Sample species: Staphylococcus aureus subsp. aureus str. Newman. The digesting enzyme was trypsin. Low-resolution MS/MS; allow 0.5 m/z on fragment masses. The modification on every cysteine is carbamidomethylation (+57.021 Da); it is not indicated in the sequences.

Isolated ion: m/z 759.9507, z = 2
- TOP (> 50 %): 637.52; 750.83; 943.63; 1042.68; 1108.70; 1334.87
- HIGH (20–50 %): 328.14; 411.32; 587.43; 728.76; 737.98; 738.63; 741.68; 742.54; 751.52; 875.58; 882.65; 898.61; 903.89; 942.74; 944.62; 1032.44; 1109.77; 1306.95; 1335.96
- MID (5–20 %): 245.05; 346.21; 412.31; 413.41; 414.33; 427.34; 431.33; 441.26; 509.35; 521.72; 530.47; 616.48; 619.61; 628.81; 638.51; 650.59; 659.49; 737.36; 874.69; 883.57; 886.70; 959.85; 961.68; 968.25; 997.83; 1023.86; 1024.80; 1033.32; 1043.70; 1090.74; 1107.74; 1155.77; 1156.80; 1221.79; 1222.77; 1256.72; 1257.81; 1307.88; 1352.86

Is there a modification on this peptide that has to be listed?
Yep: a heavy SILAC label on R8 and a heavy SILAC label on R13.

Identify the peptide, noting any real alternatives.
LMTIVGTR[Label:13C(6)15N(4)]PEIIR[Label:13C(6)15N(4)]
Conf.: confident, 99%

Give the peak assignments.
[(411.32, "y3"), (637.52, "y5"), (961.68, "y8"), (245.05, "b2"), (346.21, "b3"), (882.65, "b8"), (1108.70, "b10"), (1221.79, "b11"), (1334.87, "b12"), (1155.77, "y10-H2O"), (441.26, "b4-H2O"), (1090.74, "b10-H2O"), (431.33, "a4"), (530.47, "a5"), (587.43, "y10²⁺ or a6"), (750.83, "precursor-H2O²⁺"), (412.31, "y3 M+1"), (638.51, "y5 M+1"), (883.57, "b8 M+1"), (1109.77, "b10 M+1"), (1222.77, "b11 M+1"), (1335.96, "b12 M+1")]

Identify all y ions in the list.
y3, y5 and y8.

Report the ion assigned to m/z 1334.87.
Ion: b12. m/z: 1334.87. Corresponds to the first 12 residues (LMTIVGTRPEII), charge 1+.

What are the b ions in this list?
b2, b3, b8, b10, b11 and b12.

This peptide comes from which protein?
Capsular polysaccharide synthesis enzyme CapG (capG, A0A0H3K5M7), residues 6 to 18.